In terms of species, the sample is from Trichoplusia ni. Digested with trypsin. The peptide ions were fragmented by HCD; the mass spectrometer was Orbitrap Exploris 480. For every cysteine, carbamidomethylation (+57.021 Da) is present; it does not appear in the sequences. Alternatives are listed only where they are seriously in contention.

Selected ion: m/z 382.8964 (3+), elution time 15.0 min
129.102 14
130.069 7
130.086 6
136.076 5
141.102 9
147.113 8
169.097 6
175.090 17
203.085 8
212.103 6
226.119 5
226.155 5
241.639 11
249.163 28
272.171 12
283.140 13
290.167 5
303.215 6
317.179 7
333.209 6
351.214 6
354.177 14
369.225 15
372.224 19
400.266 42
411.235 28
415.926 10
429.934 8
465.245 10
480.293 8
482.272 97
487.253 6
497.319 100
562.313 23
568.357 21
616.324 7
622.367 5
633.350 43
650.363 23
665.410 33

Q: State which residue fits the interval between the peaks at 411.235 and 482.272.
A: gap=71.037; residue=alanine (A); residue mass=71.037

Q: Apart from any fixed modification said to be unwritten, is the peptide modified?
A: Nope.

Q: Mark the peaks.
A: 497.319 [y4], 482.272 [b5], 400.266 [y3], 665.410 [y6], 411.235 [b4], 249.163 [y4++], 650.363 [b7], 568.357 [y5], 129.102 [y1-H2O], 354.177 [int(PNAA)], 283.140 [int(PNA)], 241.639 [b5++], 465.245 [b5-NH3], 141.102 [int(AP-CO)], 480.293 [y4-NH3], 147.113 [y1], 351.214 [int(PPR)], 212.103 [int(PN)], 130.086 [y1-NH3], 333.209 [y6++], 169.097 [int(AP)], 303.215 [y2], 622.367 [a7], 290.167 [b6++], 226.155 [b2]

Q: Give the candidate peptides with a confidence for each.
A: {"KPNAAPAPPRK": 0.99}

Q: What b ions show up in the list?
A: b2, b4, b5, b6 and b7.